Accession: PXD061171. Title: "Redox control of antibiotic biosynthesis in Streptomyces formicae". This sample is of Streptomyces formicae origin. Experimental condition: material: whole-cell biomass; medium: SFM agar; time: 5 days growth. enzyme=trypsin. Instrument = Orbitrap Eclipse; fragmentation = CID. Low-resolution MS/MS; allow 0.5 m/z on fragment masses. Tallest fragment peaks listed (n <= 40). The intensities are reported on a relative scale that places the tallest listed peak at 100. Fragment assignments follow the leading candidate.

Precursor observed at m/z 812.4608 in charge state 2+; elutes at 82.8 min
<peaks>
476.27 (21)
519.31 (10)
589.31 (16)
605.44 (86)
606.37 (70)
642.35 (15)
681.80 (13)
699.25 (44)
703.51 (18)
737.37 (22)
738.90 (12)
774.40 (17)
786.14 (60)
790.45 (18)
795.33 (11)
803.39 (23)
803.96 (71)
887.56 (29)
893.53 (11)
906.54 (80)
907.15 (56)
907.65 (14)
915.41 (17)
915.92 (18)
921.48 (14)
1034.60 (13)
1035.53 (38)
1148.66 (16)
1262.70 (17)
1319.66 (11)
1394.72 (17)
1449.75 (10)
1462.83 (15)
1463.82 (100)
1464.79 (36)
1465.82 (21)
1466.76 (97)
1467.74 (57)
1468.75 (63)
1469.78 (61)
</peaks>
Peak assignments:
y(6) 737.37
y(8) +AI 921.48
y(9) +N 1035.53
y(10) +I 1148.66
y(11) +N 1262.70
b(2) +(tmtpro)-GN 476.27
b(3) +I 589.31
b(4) +N 703.51
b(5) +A 774.40
b(6) +I 887.56
b(7) +F 1034.60
b(11) 1449.75
precursor-H2O 2+ 803.39
Best candidate: (tmtpro)-GNINAIFTNLSR (confidence 99%)
Modifications: a TMTpro tag on the N-terminus
Calculated monoisotopic mass: 1622.9065 Da
Error: +0.3 ppm
Share of listed intensity explained: 19%
Bond coverage: 8 of 11
Taxon: Streptomyces formicae
Measured neutral mass: 1622.907 Da
Order not fixed by the main ion series: T8-S11